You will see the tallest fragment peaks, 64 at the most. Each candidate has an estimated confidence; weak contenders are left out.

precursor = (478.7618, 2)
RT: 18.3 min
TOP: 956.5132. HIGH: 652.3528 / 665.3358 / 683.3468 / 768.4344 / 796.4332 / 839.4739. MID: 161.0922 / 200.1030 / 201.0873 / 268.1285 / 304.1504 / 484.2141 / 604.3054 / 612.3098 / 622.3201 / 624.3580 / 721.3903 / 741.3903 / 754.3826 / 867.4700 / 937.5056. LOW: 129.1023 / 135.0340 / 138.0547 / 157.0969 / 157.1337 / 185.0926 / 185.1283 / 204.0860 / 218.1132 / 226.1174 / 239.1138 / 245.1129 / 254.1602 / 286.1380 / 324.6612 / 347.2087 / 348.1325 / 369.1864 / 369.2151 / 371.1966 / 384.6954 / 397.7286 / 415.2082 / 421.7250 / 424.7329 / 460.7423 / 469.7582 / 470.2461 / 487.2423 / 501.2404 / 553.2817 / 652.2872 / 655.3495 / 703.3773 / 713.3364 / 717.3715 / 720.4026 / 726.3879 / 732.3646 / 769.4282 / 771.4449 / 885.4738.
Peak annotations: 161.0922 is y2, 254.1602 is b2, 369.1864 is b3, 469.7582 is precursor-H2O 2+, 470.2461 is precursor-NH3 2+, 484.2141 is b4, 612.3098 is b5, 655.3495 is a6, 665.3358 is b6-H2O, 683.3468 is b6, 768.4344 is a7, 796.4332 is b7, 839.4739 is a8, 867.4700 is b8, 956.5132 is precursor
Leading candidate: RPDDKAIAA 0.99
Calculated monoisotopic mass: 955.5087 Da
Intensity explained: 56%
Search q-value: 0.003
Protein match: Chromodomain-helicase-DNA-binding protein 8 (CHD8, Q9HCK8)
Position in protein: 1662-1670
Species: Homo sapiens
Neutral mass: 955.509 Da
Order taken from the database: R1-P2

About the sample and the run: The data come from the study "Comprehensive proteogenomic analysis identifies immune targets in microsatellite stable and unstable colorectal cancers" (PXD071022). The origin of the sample is Homo sapiens. Experimental condition: material: primary tumor tissue (colon); clinical group: colorectal adenocarcinoma; extract: HLA class I peptides (W6/32 immunoprecipitation). Proteolytic digestion was not part of the sample preparation. The data come from Orbitrap Ascend.